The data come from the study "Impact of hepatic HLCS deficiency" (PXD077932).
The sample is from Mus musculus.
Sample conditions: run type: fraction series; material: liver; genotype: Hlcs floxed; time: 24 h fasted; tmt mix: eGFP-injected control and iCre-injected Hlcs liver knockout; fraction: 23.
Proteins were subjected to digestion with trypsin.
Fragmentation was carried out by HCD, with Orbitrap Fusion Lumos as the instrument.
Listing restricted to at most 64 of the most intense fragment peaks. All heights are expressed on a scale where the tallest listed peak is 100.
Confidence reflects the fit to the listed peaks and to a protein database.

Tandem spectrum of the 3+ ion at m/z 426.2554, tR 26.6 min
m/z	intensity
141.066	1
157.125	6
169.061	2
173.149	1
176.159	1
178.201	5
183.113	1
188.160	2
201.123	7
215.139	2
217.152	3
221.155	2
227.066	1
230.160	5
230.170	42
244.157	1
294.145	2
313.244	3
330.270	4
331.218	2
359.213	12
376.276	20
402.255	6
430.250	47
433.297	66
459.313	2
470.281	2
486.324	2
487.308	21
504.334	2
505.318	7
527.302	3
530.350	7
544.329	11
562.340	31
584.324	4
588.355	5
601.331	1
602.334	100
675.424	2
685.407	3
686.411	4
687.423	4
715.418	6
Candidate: K(tmt)EDLEGK(tmt)
ID confidence: 0.75
What each peak is:
m/z 376.276: y1
m/z 433.297: y2
m/z 217.152: y2^2
m/z 562.340: y3
m/z 675.424: y4
m/z 487.308: b2
m/z 244.157: b2^2
m/z 602.334: b3
m/z 715.418: b4
m/z 544.329: y3-H2O
m/z 470.281: b2-NH3
m/z 584.324: b3-H2O
m/z 330.270: a1
m/z 459.313: a2
m/z 687.423: a4
m/z 230.170: cleaved tag